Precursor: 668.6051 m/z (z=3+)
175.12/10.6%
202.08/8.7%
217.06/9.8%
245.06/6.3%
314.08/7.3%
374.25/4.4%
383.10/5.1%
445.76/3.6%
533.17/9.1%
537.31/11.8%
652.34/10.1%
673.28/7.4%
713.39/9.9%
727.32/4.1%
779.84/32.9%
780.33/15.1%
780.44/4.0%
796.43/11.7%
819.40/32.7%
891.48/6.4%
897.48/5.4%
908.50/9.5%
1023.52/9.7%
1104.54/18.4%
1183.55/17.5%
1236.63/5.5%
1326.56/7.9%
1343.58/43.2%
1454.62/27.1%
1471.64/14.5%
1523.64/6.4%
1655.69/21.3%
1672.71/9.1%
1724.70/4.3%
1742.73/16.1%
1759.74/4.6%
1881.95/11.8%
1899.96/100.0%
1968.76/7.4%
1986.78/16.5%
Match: C(+39.99)TSNSQC(+57.02)C(+57.02)DQKDYAKR (prob. 0.75); else something unlisted (prob. 0.25)
Peak annotations:
175.12/10.6% <y(1)>
202.08/8.7% <int SN>
217.06/9.8% <a(2)>
245.06/6.3% <b(2)>
314.08/7.3% <b(3)-H2O>
374.25/4.4% <y(3)>
383.10/5.1% <none>
445.76/3.6% <none>
533.17/9.1% <b(5)>
537.31/11.8% <y(4)>
652.34/10.1% <y(5)>
673.28/7.4% <none>
713.39/9.9% <none>
727.32/4.1% <y(11)-H2O 2+>
779.84/32.9% <y(12) 2+>
780.33/15.1% <none>
780.44/4.0% <y(6)>
796.43/11.7% <none>
819.40/32.7% <none>
891.48/6.4% <y(7)-NH3>
897.48/5.4% <none>
908.50/9.5% <y(7)>
1023.52/9.7% <y(8)>
1104.54/18.4% <none>
1183.55/17.5% <y(9)>
1236.63/5.5% <none>
1326.56/7.9% <y(10)-NH3>
1343.58/43.2% <y(10)>
1454.62/27.1% <y(11)-NH3>
1471.64/14.5% <y(11)>
1523.64/6.4% <none>
1655.69/21.3% <y(13)-NH3>
1672.71/9.1% <y(13)>
1724.70/4.3% <none>
1742.73/16.1% <y(14)-NH3>
1759.74/4.6% <y(14)>
1881.95/11.8% <none>
1899.96/100.0% <none>
1968.76/7.4% <none>
1986.78/16.5% <none>

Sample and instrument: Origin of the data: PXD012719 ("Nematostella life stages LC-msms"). Organism(s): Nematostella vectensis. The proteins had been digested by trypsin. The instrument used was Q Exactive. Fragment m/z values are singly charged equivalents where a charge could be assigned, and as recorded otherwise.